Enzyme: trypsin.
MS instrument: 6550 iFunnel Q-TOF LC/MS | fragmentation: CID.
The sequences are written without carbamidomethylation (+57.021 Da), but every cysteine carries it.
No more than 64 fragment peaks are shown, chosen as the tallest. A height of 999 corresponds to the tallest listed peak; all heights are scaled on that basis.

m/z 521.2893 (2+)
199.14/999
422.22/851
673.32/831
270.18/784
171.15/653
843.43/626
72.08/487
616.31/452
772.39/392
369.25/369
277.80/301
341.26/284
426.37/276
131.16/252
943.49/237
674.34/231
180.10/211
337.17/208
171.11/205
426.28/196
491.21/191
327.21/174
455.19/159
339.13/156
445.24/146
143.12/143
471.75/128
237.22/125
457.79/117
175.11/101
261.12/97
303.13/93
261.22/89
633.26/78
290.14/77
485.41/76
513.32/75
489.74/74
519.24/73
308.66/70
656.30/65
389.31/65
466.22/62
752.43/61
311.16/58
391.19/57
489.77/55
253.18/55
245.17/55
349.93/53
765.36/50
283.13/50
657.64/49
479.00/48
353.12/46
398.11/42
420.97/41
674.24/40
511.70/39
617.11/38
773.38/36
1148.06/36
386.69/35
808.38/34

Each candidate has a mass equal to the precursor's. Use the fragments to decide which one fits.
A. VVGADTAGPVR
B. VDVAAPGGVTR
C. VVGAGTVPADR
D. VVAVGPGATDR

Candidate D: VVAVGPGATDR.

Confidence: 99%
Explained peaks: {"72.08": "imm. V", "143.12": "VA-CO internal", "171.11": "VA internal", "171.15": "a(2)", "199.14": "b(2)", "270.18": "b(3)", "290.14": "y(2)", "308.66": "y(6) 2+", "327.21": "VAVG internal", "337.17": "y(7) 2+", "341.26": "a(4)", "369.25": "b(4)", "391.19": "y(3)", "422.22": "y(9) 2+", "426.28": "b(5)", "471.75": "y(10) 2+", "616.31": "y(6)", "656.30": "y(7)-NH3", "673.32": "y(7)", "752.43": "b(9)", "772.39": "y(8)", "843.43": "y(9)"}